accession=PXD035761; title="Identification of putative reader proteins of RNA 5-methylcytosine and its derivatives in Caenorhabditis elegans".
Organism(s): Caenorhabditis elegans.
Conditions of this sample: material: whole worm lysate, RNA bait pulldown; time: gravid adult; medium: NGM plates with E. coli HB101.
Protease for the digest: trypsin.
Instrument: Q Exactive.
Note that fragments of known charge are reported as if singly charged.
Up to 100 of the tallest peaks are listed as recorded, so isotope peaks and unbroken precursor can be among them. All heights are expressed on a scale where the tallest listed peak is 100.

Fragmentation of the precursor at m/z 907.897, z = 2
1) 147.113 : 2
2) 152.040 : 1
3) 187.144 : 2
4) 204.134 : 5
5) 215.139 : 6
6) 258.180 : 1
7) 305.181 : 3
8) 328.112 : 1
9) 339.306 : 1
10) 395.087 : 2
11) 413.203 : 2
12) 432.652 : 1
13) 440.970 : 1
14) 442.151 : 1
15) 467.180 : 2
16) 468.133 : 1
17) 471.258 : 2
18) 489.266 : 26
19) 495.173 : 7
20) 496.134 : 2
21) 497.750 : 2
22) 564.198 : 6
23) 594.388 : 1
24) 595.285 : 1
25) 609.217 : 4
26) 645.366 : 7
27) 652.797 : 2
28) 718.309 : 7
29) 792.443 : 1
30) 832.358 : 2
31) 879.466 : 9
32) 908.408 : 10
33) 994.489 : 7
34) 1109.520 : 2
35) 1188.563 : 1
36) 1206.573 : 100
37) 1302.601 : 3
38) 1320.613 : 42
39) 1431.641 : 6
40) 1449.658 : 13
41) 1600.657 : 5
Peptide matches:
#1 ITC[Trioxidation]ENPDDSFRPSTGK 0.90
Formula: C73H115N21O31S; Bonds covered: 12 of 15; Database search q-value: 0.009; From protein: Acetyl-CoA carboxylase (pod-2, H2L0M0); Species: Caenorhabditis elegans; Neutral mass: 1813.779 Da; Order not fixed by the main ion series: I1-T2, S9-F10, P12-S13
Peak assignments:
1206.573  y11
1320.613  y12
489.266  y5
1449.658  y13
879.466  y8
718.309  internal PDDSFR
645.366  y6
495.173  b4
994.489  y9
215.139  b2
1431.641  y13-H2O
204.134  y2
1600.657  y14
609.217  b5
1302.601  y12-H2O
305.181  y3
187.144  a2
1109.520  y10
147.113  y1
467.180  a4
497.750  y9²⁺
395.087  internal C[Trioxidation]EN
471.258  y5-H2O
496.134  internal TC[Trioxidation]EN
328.112  internal PDD
1188.563  y11-H2O